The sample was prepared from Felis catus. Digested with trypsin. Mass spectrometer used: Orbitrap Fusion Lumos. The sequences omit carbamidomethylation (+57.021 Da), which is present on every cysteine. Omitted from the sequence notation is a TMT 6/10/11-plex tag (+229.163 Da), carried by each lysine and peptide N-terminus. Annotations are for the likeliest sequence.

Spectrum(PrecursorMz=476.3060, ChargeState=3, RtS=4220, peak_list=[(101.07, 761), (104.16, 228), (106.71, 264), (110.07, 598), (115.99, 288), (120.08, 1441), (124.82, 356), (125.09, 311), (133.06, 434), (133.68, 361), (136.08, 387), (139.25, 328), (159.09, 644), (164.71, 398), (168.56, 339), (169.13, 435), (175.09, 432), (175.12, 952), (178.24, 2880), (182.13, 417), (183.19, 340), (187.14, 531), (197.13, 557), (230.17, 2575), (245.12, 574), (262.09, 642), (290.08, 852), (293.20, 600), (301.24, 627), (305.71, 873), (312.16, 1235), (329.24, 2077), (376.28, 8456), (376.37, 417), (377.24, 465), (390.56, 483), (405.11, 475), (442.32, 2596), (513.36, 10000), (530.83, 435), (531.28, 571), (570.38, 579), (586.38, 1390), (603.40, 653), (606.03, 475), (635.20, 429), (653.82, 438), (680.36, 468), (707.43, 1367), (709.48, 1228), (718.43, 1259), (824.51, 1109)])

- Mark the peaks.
  101.07 imm Q, 169.13 internal PV-CO, 197.13 internal PV, 230.17 cleaved tag, 301.24 a1, 312.16 internal PVD, 329.24 b1, 376.28 y1, 442.32 b2, 513.36 b3, 586.38 y3-NH3, 603.40 y3, 709.48 b5, 718.43 y4, 824.51 b6

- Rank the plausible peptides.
  VIAPVDQVK
Reliability: 0.99

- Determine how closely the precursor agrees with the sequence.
  The calculated m/z comes out at 476.3060, for an error of +0.1 ppm.

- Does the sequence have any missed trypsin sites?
  No site was missed.

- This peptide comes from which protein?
  Platelet endothelial cell adhesion molecule (PECAM1, A0ABI7ZV61), residues 496 to 504.

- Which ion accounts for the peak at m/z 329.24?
  Ion: b1. m/z: 329.24. Corresponds to the first residue (V), charge 1+.